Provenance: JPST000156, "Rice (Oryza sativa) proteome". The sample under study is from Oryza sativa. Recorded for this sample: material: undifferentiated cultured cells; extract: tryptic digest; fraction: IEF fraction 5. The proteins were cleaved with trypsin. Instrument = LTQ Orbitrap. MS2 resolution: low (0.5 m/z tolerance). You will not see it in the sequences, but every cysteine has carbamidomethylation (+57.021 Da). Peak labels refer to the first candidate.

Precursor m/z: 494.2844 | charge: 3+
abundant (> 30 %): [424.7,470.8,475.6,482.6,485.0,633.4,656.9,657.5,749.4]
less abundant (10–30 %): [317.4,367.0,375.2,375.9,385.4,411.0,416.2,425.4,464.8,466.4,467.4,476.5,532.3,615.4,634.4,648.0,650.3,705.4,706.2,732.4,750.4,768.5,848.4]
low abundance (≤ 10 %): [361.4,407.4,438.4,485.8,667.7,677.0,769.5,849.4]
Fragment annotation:
532.3: y4
633.4: y5
732.4: y6
656.9: y11^2+
705.4: y12^2+
470.8: y12^3+
650.3: b6
749.4: b7
375.2: b7^2+
848.4: b8
424.7: b8^2+
475.6: b9^2+
667.7: b12^2+
407.4: y7-H2O^2+
648.0: y11-H2O^2+
466.4: b9-H2O^2+
634.4: y5 isotope
750.4: b7 isotope
849.4: b8 isotope
Proposed peptide: APIRPDVVTFTHK
Est. probability: 99%
Not ruled out: none found
Modified residues: none
Molecular formula: C68H109N19O18
Precursor mass error: +7.8 ppm
From protein: Os03g0796501 protein (Os03g0796501, C7IZI5)
Measured neutral mass: 1479.831 Da
Residues whose order the peaks leave open: I3-D6, F10-H12